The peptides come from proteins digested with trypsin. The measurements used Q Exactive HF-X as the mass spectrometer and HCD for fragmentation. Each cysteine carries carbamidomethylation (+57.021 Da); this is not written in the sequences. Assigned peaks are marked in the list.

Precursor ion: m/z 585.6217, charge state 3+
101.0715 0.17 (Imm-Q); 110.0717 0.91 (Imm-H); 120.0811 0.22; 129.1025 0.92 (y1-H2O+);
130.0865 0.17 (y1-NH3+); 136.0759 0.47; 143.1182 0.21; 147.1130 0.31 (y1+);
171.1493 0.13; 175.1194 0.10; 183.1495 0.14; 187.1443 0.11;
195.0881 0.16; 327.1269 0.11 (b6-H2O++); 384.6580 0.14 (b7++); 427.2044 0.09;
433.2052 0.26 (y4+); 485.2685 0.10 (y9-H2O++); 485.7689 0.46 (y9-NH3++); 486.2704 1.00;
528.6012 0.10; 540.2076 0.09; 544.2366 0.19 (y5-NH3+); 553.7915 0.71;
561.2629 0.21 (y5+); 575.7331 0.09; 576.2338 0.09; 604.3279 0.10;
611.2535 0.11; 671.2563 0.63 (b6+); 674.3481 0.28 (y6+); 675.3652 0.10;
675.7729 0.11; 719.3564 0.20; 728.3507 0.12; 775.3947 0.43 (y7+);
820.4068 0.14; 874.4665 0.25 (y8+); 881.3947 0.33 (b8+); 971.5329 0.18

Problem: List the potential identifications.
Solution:
1. HQCTSGPIVTLQGNDK (99%)